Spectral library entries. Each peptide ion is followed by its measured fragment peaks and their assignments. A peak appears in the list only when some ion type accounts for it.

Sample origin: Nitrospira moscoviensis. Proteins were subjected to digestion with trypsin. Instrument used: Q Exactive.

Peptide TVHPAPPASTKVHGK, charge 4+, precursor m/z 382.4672
110.072 (100) [imm H],
129.103 (56) [y1-H2O],
130.087 (9) [y1-NH3],
141.103 (62) [int. PA-CO],
147.113 (9) [y1],
169.097 (39) [int. PA],
173.129 (27) [a2],
186.124 (11) [y2-H2O],
195.087 (9) [int. HG],
204.135 (33) [y2],
209.140 (9) [int. VH-CO],
235.119 (23) [int. HP],
237.135 (37) [int. VH],
253.640 (8) [b5++],
302.165 (8) [b6++],
306.156 (29) [int. HPA],
320.172 (28) [b3-H2O],
323.183 (13) [y3-H2O],
338.183 (82) [b3],
341.194 (49) [y3],
378.722 (11) [y7++],
403.209 (6) [int. HPAP],
405.227 (8) [int. VHPA],
414.239 (10) [y8++],
435.237 (16) [b4],
440.262 (27) [y4],
453.762 (6) [y9-H2O++],
462.768 (23) [y9++],
478.279 (10) [a5],
485.272 (7) [int. PASTK],
488.261 (19) [b5-H2O],
502.285 (7) [y10-H2O++],
506.273 (67) [b5],
511.295 (28) [y10++],
568.359 (12) [y5],
603.323 (9) [b6],
669.407 (11) [y6],
756.437 (24) [y7],
809.457 (7) [y8-H2O],
827.475 (16) [y8],
924.520 (11) [y9]
Estimated confidence: 99%

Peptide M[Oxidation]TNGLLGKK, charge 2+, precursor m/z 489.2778
74.061 (15) [imm T],
84.082 (64) [imm K-NH3],
86.097 (51) [imm L/I],
101.108 (10) [imm K],
129.103 (100) [y1-H2O],
130.086 (37) [y1-NH3],
147.113 (39) [y1],
185.092 (11) [b2-CH4SO],
249.091 (15) [b2],
285.156 (8) [int. NGL],
332.229 (15) [y3],
420.154 (8) [b4],
445.314 (16) [y4],
615.416 (17) [y6],
729.458 (17) [y7]
Estimated confidence: 98%

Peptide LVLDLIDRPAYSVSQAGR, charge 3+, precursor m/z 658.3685
136.076 (42) [imm Y],
157.109 (3) [y1-H2O],
158.092 (7) [y1-NH3],
175.120 (25) [y1],
185.165 (100) [a2],
199.181 (6) [int. LI-CO],
201.124 (14) [int. LD-CO],
213.160 (45) [b2],
216.098 (5) [int. SQ],
227.176 (4) [int. LI],
229.119 (13) [int. LD],
286.152 (3) [y3-NH3],
303.178 (7) [y3],
328.188 (6) [int. VLD],
342.203 (14) [int. LDL],
385.222 (3) [int. IDR],
441.274 (6) [b4],
498.308 (5) [int. LIDR],
518.271 (14) [y5],
596.318 (20) [y11++],
617.339 (5) [y6],
653.830 (8) [y12++],
704.371 (8) [y7],
710.374 (11) [y13++],
766.913 (31) [y14++],
824.425 (30) [y15++],
867.431 (3) [y8],
880.971 (52) [y16++],
930.503 (5) [y17++],
931.008 (7) [y17++ 13C],
1035.522 (25) [y10],
1289.626 (5) [y12-NH3]
Estimated confidence: 99%

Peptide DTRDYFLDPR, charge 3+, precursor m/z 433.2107
112.088 (4) [imm R-NH3],
120.081 (92) [imm F],
136.076 (20) [imm Y],
158.093 (6) [y1-NH3],
175.119 (32) [y1],
254.162 (3) [y2-H2O],
255.145 (7) [y2-NH3],
272.172 (100) [y2],
373.185 (5) [b3],
387.205 (3) [y3],
488.209 (11) [b4],
536.244 (4) [int. TRDY],
623.279 (4) [a5],
651.281 (11) [b5],
770.344 (6) [a6],
798.337 (8) [b6]
Estimated confidence: 99%

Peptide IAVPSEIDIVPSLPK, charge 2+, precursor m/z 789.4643
129.103 (99) [y1-H2O],
130.087 (17) [y1-NH3],
147.113 (28) [y1],
157.134 (48) [a2],
185.129 (100) [b2],
226.155 (18) [y2-H2O],
244.166 (51) [y2],
296.124 (23) [int. PSE-H2O],
314.135 (26) [int. PSE],
427.220 (12) [int. PSEI],
541.336 (60) [y5],
542.248 (20) [int. PSEID],
640.408 (12) [y6],
647.870 (9) [y12++],
655.331 (14) [int. PSEIDI],
753.490 (11) [y7],
868.516 (13) [y8],
981.607 (8) [y9],
1197.675 (11) [y11],
1294.719 (13) [y12]
Estimated confidence: 99%